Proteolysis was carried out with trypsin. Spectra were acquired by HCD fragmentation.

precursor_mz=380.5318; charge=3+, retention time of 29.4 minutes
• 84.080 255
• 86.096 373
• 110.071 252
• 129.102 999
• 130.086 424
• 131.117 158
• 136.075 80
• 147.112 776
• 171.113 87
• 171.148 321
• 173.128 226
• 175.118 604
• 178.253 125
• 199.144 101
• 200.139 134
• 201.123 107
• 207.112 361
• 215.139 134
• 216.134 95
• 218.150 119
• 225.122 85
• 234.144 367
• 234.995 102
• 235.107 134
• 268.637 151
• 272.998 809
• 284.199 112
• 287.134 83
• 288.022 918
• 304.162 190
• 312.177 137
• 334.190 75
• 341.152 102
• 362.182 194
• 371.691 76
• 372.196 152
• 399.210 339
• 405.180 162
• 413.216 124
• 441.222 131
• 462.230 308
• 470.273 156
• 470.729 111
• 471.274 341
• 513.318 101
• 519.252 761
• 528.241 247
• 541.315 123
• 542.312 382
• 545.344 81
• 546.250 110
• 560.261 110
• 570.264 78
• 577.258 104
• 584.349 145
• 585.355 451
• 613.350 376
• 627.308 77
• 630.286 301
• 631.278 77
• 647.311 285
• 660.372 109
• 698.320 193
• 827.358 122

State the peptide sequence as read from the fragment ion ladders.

Precursor: m/z 380.5318; charge: 3+; neutral mass: 1138.574 Da.

The y ions, taken from the C-terminus, build up from water plus a proton (19.018):
y1 175.118: +156.100 = R
y2 304.162: +129.044 = E
y3 441.222: +137.060 = H
y4 570.264: +129.042 = E
y5 698.320: +128.056 = Q
y6 827.358: +129.038 = E
End of the y ladder to MH+: 312.22 = an unread stretch

Reading, N- to C-terminus: [312.22 Da]EQEHER (unresolved stretches are given as masses).

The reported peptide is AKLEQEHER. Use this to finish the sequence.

Gap 312.22 -> AKL (312.216)
The whole peptide comes to 1138.573 Da, against 1138.574 measured.

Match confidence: high
Matched peaks:
ion	m/z
imm. K-NH3	84.080
imm. L/I	86.096
imm. H	110.071
y1	175.118
b2	200.139
y2-NH3	287.134
y2	304.162
y5-NH3++	341.152
y6-H2O++	405.180
y3	441.222
y7++	470.729
y4	570.264
y5	698.320
y6	827.358